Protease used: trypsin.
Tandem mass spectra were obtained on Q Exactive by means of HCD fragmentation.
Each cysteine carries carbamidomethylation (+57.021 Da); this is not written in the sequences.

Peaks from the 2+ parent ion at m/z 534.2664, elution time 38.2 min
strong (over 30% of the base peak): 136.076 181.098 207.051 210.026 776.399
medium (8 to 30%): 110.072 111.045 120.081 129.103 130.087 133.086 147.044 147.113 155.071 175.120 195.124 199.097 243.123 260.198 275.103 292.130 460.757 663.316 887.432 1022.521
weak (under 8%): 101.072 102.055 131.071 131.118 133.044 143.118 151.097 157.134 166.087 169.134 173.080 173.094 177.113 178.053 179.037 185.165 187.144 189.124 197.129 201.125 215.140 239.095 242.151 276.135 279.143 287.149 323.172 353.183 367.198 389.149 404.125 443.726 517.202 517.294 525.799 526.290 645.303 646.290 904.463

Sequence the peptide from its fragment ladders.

Precursor (2+) at m/z 534.2664: neutral mass 1066.518 Da.

y ladder from the C-terminus, baseline water + proton = 19.018:
y1 147.113: +128.095 = K
y2 260.198: +113.085 = L/I
y? 663.316: +403.118 = a gap, not read here
y? 776.399: +113.083 = L/I
y? 904.463: +128.064 = Q
MH+ - last y ion: 163.06 = Y

Partial sequence: YQL<403.118>LK. Any L could be I.

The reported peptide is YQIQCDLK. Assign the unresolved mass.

Gap 403.118 -> QC[+57.0215]D (403.116)
The peptide's calculated mass is 1066.512 Da.

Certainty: near certain, 99%
Annotated peaks: y1 +K = 147.113; y2 +L = 260.198; y5 +QCD = 663.316; y6 +I = 776.399; y7 +Q = 904.463; b2 +YQ = 292.130; y1-H2O = 129.103; y1-NH3 = 130.087; y5-H2O = 645.303; y5-NH3 = 646.290; y7-NH3 = 887.432; y7-H2O^2 = 443.726; b2-NH3 = 275.103; internal CDL = 389.149; internal QCD = 404.125; imm Q = 101.072; imm C(cam) = 133.044; imm Y = 136.076